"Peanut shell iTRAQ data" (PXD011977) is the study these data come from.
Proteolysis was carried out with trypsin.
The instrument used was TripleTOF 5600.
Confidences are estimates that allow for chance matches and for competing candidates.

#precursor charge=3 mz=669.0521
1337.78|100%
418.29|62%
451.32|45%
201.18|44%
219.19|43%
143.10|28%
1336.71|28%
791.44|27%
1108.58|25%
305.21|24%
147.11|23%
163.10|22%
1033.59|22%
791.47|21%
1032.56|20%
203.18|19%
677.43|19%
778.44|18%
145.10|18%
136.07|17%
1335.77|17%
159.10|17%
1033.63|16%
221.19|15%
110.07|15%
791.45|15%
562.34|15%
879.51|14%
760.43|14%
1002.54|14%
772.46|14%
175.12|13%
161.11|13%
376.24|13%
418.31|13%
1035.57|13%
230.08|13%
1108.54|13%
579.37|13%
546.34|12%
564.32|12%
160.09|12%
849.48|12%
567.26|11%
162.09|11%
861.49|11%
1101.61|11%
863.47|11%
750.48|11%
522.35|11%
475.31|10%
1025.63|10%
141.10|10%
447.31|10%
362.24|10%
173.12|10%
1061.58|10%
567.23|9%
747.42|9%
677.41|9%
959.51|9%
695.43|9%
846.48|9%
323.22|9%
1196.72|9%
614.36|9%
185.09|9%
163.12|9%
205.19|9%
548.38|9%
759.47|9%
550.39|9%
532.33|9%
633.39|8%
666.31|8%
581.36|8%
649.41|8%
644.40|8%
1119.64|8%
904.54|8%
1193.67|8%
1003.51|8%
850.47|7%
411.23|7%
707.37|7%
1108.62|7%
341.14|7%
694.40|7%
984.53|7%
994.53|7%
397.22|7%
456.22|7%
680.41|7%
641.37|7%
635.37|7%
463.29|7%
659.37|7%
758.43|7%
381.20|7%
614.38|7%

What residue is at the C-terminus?
Residue: lysine (K).

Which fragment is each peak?
305.21 tag ion, 418.29 b(1), 451.32 y(1), 562.34 y(2)-17, 579.37 y(2), 644.40 b(3), 694.40 y(3), 772.46 b(4), 791.45 y(4), 904.54 y(5), 984.53 b(6)-18, 1002.54 b(6), 1101.61 b(7)

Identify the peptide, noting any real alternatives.
(itraq8)-LPEQETVLPDQK(itraq8)
Est. probability: 0.99